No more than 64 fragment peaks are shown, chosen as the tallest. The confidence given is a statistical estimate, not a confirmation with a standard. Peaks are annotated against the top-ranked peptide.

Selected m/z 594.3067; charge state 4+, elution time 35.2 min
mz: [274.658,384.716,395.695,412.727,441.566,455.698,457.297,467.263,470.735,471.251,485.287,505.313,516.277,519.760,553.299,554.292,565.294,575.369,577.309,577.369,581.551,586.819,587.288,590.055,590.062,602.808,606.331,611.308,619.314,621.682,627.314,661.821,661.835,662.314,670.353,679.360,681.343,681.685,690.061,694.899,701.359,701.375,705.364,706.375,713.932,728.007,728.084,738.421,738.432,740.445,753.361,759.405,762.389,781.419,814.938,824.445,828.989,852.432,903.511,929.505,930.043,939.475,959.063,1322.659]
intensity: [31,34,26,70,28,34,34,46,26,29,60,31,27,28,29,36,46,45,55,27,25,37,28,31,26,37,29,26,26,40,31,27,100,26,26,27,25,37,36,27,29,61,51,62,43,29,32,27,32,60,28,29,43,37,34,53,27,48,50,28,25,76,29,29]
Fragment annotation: 485.287 -> int(LRSQ); 554.292 -> y9²⁺; 575.369 -> int(PHKLV); 577.309 -> b5; 590.055 -> p-NH3⁴⁺; 611.308 -> y10²⁺; 661.835 -> y11²⁺; 705.364 -> b6; 740.445 -> y6; 824.445 -> a7; 852.432 -> b7; 903.511 -> y7; 939.475 -> b8; 1322.659 -> y11
Candidate sequences:
1. GYLRSQFSLTNGM[+15.9949]YPHKLVF [90%]
Modified residues: oxidation on M13
Elemental formula: C110H164N28O29S
Calculated monoisotopic mass: 2373.1940 Da
Cleavages seen: 9 of 19
Protein: Large ribosomal subunit protein eL6 (Rpl6, P47911)
Protein positions: 277-296
Observed mass: 2373.198 Da

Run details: Sample from Mus musculus. These are peptides measured without any protease digest. Spectra were acquired on timsTOF HT.